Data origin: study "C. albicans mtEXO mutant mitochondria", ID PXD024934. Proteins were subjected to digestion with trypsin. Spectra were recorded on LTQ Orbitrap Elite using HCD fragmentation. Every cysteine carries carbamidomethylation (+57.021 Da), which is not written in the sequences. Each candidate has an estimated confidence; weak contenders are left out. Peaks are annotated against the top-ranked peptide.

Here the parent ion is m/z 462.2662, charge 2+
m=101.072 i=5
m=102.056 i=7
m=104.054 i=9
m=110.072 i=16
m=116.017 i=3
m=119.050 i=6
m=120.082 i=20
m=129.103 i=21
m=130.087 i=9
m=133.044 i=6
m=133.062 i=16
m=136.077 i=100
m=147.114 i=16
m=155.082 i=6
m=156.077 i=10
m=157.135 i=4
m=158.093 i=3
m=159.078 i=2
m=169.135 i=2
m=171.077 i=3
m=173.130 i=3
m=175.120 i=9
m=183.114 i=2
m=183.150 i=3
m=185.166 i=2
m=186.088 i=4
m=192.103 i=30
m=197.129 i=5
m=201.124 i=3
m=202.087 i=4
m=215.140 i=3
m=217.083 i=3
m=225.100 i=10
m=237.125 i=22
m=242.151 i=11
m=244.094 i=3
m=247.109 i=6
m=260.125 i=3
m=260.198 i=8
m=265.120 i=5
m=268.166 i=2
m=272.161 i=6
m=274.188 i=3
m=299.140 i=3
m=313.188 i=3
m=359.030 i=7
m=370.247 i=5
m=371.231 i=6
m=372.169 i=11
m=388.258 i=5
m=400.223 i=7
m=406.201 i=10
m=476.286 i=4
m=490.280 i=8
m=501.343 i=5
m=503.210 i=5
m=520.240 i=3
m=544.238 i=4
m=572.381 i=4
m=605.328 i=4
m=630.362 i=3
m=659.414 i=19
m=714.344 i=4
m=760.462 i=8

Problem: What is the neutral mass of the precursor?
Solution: The calculation (m/z − 1.00728) × 2 returns 922.518 Da.

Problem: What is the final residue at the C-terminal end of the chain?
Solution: K, lysine.

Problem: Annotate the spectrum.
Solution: 147.114 is y1, 260.198 is y2, 388.258 is y3, 501.343 is y4, 572.381 is y5, 659.414 is y6, 760.462 is y7, 265.120 is b2, 129.103 is y1-H2O, 130.087 is y1-NH3, 370.247 is y3-H2O, 371.231 is y3-NH3, 247.109 is b2-H2O, 237.125 is a2, 260.125 is internal-TSA, 272.161 is internal-SAI, 313.188 is internal-AIQ, 400.223 is internal-SAIQ, 101.072 is immonium Q, 136.077 is immonium Y

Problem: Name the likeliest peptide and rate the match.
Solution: YTSAIQIK [0.99]

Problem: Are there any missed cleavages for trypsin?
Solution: None were missed.